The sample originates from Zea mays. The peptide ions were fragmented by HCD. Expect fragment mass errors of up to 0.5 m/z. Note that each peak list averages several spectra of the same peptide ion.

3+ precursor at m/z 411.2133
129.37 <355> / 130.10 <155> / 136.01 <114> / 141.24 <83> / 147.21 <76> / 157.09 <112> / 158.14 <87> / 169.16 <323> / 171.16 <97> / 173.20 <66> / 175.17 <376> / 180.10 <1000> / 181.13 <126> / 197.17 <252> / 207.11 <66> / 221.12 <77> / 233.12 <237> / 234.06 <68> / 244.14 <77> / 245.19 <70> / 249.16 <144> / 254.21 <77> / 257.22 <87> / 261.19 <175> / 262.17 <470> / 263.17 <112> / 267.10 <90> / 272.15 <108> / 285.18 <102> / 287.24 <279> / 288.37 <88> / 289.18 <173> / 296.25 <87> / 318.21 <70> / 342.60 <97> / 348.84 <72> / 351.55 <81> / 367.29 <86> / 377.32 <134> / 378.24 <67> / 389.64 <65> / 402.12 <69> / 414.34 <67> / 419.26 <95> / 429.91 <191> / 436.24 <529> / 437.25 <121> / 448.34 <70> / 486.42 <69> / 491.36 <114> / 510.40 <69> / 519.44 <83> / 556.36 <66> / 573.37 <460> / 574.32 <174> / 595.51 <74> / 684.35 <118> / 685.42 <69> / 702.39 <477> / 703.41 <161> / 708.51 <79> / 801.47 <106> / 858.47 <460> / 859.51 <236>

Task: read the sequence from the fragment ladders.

Given a precursor m/z of 411.2133 and a charge of 3+, the neutral mass equals 1230.618 Da.

y series from the C-terminal end, starting value H2O + H+ (19.018):
y1 175.17: +156.15 = R
y2 289.18: +114.01 = N
y3 436.24: +147.06 = F
y4 573.37: +137.13 = H
y5 702.39: +129.02 = E
y6 801.47: +99.08 = V
y7 858.47: +57.00 = G
From: last y ion; to: whole peptide (MH+); difference: 373.16 = an unread stretch

Partial sequence: <gap 373.16>GVEHFNR.

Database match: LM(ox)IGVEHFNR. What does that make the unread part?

LM(ox)I weighs 373.204, for the gap of 373.16.
Calculated mass 1230.618 Da; observed 1230.618 Da.

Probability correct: 99%
Assignments: 175.17: y_1, 233.12: a_2, 261.19: b_2, 272.15: y_2-NH3, 287.24: y_4++ or y_7+++, 289.18: y_2, 419.26: y_3-NH3, 429.91: y_7++, 436.24: y_3, 437.25: y_3 isotope, 486.42: y_8++, 556.36: y_4-NH3, 573.37: y_4, 574.32: y_4 isotope, 684.35: y_5-H2O, 685.42: y_5-H2O isotope, 702.39: y_5, 703.41: y_5 isotope, 801.47: y_6, 858.47: y_7, 859.51: y_7 isotope